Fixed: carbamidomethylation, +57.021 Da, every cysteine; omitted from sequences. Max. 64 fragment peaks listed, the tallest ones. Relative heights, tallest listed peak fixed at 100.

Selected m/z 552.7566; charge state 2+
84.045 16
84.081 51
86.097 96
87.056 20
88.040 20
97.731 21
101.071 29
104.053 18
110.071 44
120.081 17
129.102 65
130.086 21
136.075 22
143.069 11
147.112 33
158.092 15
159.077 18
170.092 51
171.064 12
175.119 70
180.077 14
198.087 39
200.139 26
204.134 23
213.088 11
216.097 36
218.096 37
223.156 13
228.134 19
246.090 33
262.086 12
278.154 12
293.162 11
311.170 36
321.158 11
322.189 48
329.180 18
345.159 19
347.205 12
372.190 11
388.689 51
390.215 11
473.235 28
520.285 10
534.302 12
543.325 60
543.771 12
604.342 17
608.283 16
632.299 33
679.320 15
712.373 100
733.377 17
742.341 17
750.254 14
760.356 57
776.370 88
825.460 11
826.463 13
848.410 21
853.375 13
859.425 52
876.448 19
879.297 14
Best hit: NMVQAEQER
Probability: 95%
Elemental formula: C43H73N15O17S; Calculated monoisotopic mass: 1103.5030 Da; Matched intensity: 23%; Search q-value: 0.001; Taxon: Mus musculus; Measured neutral mass: 1103.499 Da
Assignments:
  84.045 imm(E-H2O)
  87.056 a1
  101.071 imm(Q)
  104.053 imm(M)
  158.092 y1-NH3
  175.119 y1
  218.096 a2
  246.090 b2
  345.159 b3
  632.299 y5
  742.341 y6-H2O
  760.356 y6
  859.425 y7
Another precursor seems to contribute: QSIPATM(ox)NAR [z=2] - b2 216.097, b3 329.180, y5 608.283, y6 679.320, y7 776.370

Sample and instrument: The biological material was derived from Mus musculus. Sample details: material: whole brain; genotype: wild type (Grb2 fl/fl control). Digestion enzyme: trypsin. The peptide ions were fragmented by HCD; the mass spectrometer was Q Exactive Plus.